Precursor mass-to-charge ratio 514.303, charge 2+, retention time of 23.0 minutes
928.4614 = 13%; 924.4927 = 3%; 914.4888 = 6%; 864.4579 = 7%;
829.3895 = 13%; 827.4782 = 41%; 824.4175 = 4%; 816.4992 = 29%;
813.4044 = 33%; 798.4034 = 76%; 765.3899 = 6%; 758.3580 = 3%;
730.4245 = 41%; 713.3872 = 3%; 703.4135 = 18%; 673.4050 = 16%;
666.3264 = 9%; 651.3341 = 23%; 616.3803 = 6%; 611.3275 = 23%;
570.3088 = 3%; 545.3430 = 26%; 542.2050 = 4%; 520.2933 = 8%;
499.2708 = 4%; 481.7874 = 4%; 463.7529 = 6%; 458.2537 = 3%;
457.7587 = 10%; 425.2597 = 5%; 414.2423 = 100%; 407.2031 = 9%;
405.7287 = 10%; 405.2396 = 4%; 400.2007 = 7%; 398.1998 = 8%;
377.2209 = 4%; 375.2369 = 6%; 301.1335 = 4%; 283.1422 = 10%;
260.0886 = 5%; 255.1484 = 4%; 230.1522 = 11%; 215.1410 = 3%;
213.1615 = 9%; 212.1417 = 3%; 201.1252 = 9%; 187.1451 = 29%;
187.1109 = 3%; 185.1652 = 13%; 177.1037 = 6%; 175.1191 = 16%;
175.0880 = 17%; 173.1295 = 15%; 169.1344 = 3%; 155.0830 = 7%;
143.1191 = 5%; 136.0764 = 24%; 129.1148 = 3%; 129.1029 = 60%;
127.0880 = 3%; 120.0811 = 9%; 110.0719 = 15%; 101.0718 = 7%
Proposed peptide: LSPGQGLSLR (almost certain, 99%)
Modifications: none
Formula: C44H78N14O14
Theoretical neutral mass: 1026.5822 Da
Share of listed intensity explained: 35%
Backbone bonds with an ion: 7 of 9
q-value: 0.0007
Protein: Glycoside hydrolase family 42 N-terminal domain-containing protein (C3Y92_14535, A0A4P6HNX7)
Identified fragments: y1+ (175.1191) | y3+ (375.2369) | y5+ (545.3430) | y6+ (673.4050) | y7+ (730.4245) | y8+ (827.4782) | y8++ (414.2423) | y9++ (457.7587) | b2+ (201.1252) | y8-H2O++ (405.2396) | y8-NH3++ (405.7287) | a2+ (173.1295) | internal PGQ (283.1422) | Imm-Q (101.0718) | Imm-R (129.1148)

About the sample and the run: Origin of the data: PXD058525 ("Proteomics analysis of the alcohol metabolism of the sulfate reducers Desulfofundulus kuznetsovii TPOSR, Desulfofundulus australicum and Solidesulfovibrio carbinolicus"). Proteolysis was carried out with trypsin. The mass spectrometer used was Orbitrap Exploris 480, with HCD as the fragmentation method.